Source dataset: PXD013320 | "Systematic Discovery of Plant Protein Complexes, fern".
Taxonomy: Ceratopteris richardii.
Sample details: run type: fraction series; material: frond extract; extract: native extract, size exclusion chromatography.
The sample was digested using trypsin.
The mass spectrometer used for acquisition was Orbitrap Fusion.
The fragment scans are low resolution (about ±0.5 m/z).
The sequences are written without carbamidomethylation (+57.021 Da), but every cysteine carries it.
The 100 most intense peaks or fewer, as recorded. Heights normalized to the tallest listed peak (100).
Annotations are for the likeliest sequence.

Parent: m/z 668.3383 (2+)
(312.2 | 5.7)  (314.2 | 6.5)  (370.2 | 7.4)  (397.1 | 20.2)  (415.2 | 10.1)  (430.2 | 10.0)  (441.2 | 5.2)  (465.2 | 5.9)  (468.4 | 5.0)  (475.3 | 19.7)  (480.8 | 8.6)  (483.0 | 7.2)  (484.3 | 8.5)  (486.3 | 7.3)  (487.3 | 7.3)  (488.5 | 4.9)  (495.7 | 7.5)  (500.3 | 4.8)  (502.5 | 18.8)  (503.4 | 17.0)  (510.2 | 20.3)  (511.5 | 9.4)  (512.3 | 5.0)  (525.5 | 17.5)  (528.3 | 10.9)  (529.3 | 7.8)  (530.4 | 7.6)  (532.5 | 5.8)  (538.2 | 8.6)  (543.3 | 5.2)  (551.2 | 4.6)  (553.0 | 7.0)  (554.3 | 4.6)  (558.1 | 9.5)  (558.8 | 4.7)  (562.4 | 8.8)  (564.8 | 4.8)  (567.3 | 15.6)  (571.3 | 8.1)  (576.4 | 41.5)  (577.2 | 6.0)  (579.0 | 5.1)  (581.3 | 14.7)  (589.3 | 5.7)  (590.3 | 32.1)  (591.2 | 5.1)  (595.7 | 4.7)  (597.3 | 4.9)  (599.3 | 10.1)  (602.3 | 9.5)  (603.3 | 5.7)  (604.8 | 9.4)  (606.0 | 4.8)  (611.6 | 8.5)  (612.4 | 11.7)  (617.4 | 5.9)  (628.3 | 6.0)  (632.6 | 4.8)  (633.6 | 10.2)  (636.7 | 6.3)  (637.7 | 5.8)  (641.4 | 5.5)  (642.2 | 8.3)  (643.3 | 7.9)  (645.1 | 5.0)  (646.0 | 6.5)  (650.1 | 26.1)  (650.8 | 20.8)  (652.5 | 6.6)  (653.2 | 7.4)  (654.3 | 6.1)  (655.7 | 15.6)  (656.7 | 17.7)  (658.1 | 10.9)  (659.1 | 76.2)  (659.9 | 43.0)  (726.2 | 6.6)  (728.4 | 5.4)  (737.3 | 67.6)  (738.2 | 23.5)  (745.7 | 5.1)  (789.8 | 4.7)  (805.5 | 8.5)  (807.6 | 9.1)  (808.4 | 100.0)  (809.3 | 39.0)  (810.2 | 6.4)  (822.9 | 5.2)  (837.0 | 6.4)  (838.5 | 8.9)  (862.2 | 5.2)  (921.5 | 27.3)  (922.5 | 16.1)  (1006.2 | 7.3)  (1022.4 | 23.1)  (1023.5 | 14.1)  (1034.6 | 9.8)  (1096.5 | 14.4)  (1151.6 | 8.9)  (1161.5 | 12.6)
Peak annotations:
312.2: y(2)
314.2: b(3)
397.1: b(4)-H2O
415.2: b(4)
475.3: y(3)
500.3: a(5)
510.2: b(5)-H2O
528.3: b(5)
571.3: a(6)
576.4: y(9)^2+
581.3: b(6)-H2O or b(10)^2+
590.3: y(4)
591.2: y(4) isotope
599.3: b(6)
659.1: parent-H2O^2+
728.4: b(7)-H2O
737.3: y(5)
738.2: y(5) isotope
808.4: y(6)
809.3: y(6) isotope
921.5: y(7)
922.5: y(7) isotope
1022.4: y(8)
1023.5: y(8) isotope
1151.6: y(9)
1161.5: b(10)
ID: IAETLAFDYHR
P(correct): 99%
Formula: C61H90N16O18
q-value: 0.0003
Protein match: UDP-glucuronate decarboxylase (KP509_16G012500, A0A8T2T2D1)
Protein's organism: Ceratopteris richardii
Observed mass: 1334.662 Da
Order not shown by the fragments: I1-A2